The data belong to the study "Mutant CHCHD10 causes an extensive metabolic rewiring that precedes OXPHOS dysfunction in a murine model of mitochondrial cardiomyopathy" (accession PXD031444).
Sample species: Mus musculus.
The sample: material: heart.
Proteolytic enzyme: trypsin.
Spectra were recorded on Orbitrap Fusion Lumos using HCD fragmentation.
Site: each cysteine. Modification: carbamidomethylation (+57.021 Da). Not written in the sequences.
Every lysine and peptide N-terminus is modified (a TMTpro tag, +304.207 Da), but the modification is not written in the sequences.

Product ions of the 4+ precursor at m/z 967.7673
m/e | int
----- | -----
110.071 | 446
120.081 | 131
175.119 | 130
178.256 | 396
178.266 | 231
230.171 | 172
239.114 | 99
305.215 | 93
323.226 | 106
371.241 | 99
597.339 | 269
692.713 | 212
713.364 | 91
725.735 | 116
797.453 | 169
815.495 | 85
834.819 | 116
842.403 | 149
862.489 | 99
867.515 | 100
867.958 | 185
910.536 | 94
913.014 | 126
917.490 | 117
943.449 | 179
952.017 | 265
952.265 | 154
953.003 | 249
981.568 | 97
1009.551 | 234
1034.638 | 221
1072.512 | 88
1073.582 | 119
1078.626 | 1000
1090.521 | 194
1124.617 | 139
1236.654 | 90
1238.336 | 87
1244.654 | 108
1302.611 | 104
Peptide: TCFETFPDKVAIQLNDTHPALSIPELM(ox)R
Match confidence: fairly confident, 90%
Molecular formula: C160[13C]14H277N39[15N]4O51S2 | Theoretical neutral mass: 3867.0196 Da | Precursor mass error: +5.3 ppm | Bonds covered: 12 of 27 | From protein: Glycogen phosphorylase, brain form (Pygb, Q8CI94) | Residues: 325-352 | Protein's organism: Mus musculus | Observed mass: 3867.040 Da | Order not fixed by the main ion series: T1-F3, P7-D8, L14-D16, T17-M27
Peak annotations: y1 (175.119) | b3 (713.364) | b4 (842.403) | b5 (943.449) | b6 (1090.521) | b8 (1302.611) | b9^2 (867.958) | b10^2 (917.490) | b11^2 (953.003) | b12^2 (1009.551) | b13^2 (1073.582) | b16^2 (1244.654) | y3-64 (371.241) | y5-64 (597.339) | y7-64 (797.453) | y8-64 (910.536) | y9-64 (981.568) | y10-64 (1078.626) | y10-18 (1124.617) | b6-18 (1072.512) | int(PDKVA) (815.495) | H immonium (110.071) | F immonium (120.081) | cleaved tag (305.215)